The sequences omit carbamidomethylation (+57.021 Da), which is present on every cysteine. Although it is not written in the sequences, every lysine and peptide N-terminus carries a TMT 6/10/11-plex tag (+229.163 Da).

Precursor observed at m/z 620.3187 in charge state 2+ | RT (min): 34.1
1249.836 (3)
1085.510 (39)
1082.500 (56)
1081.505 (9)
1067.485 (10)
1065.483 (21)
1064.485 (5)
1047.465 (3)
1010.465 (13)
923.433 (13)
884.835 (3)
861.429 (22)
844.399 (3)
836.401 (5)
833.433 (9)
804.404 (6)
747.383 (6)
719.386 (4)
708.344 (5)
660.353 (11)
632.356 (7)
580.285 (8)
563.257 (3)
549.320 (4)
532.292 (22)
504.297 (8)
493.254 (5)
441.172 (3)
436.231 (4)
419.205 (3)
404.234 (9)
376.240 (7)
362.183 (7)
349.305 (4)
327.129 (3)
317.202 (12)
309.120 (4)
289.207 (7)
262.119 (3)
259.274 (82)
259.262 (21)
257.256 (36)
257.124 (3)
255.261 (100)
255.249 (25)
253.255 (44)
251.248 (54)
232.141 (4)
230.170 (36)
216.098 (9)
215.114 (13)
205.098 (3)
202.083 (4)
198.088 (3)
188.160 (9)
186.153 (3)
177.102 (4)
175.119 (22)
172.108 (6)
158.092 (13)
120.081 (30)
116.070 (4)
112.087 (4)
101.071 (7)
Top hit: SSQQSGGFGR, confident, 99%
Chemical formula: C48[13C]4H83N16[15N]O18 | Precursor mass error: +1.8 ppm | Share of listed intensity explained: 36% | Bond coverage: 9 of 9 | Protein: Adducin (MGAL_10B092214, A0A8B6HF54) | Organism: Mytilus galloprovincialis
Fragment ions:
m/z 101.071: imm(Q)
m/z 112.087: imm(R-NH3)
m/z 120.081: imm(F)
m/z 158.092: y1-NH3
m/z 175.119: y1
m/z 202.083: internal SGG
m/z 215.114: y2-NH3
m/z 230.170: intact tag
m/z 232.141: y2
m/z 262.119: internal GGF
m/z 289.207: a1
m/z 317.202: b1
m/z 362.183: y3-NH3
m/z 376.240: a2
m/z 404.234: b2
m/z 419.205: y4-NH3
m/z 436.231: y4
m/z 493.254: y5
m/z 504.297: a3
m/z 532.292: b3
m/z 563.257: y6-NH3
m/z 580.285: y6
m/z 632.356: a4
m/z 660.353: b4
m/z 708.344: y7
m/z 719.386: a5
m/z 747.383: b5
m/z 804.404: b6
m/z 833.433: a7
m/z 836.401: y8
m/z 844.399: b7-NH3
m/z 861.429: b7
m/z 923.433: y9

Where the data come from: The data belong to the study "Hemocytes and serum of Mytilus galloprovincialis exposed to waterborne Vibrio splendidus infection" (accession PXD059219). In terms of species, the sample is from Mytilus galloprovincialis. Conditions of this sample: run type: fraction series; material: hemocytes; tmt mix: 5 control and 5 Vibrio splendidus infected pools; fraction: high pH fraction 4. Digestion enzyme: trypsin. The experiment used LTQ Orbitrap Elite as its mass spectrometer.